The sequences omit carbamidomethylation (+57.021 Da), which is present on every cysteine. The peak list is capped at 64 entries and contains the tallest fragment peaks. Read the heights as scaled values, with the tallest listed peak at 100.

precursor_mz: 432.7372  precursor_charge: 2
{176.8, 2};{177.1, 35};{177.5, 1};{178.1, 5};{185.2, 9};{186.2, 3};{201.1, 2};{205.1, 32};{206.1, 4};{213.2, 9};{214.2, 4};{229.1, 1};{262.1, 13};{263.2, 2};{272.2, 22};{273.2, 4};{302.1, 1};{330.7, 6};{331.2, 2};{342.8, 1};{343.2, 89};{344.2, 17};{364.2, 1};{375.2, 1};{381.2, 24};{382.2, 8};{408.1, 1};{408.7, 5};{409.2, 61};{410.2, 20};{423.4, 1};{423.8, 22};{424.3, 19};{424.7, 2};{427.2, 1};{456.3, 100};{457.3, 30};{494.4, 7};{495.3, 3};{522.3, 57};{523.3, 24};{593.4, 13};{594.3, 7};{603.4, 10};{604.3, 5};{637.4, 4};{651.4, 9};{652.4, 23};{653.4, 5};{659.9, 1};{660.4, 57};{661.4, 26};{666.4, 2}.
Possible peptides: {"GFGFIAPR": 0.99}
Chemical formula: C42H61N11O9
Matched intensity: 81%
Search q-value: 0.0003
From protein: CSD domain-containing protein (AB1Y20_005265, A0AB34J5C2)
Residues: 115-122
Precursor neutral mass: 863.460 Da
Order not shown by the fragments: G1-F2, P7-R8
Peak annotations: y(2) 272.2, y(3) 343.2, y(4) 456.3, y(5) 603.4, y(6) 660.4, y(6)²⁺ 330.7, b(2) 205.1, b(3) 262.1, b(4) 409.2, b(5) 522.3, b(6) 593.4, a(2) 177.1, a(4) 381.2, a(5) 494.4, precursor-H2O²⁺ 423.8, b(4) iso1 410.2, y(4) iso1 457.3, b(5) iso1 523.3, b(6) iso1 594.3, y(5) iso1 604.3, y(6) iso1 661.4

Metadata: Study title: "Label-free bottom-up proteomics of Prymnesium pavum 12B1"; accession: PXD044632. Sample origin: Prymnesium parvum. Conditions of this sample: strain: 12B1; material: lyophilized cell pellet; extract: tryptic peptides (urea/SDS lysate). Digestion: trypsin. Fragmentation was carried out by CID, with Orbitrap Fusion as the instrument. The fragment scans are low resolution (about ±0.5 m/z).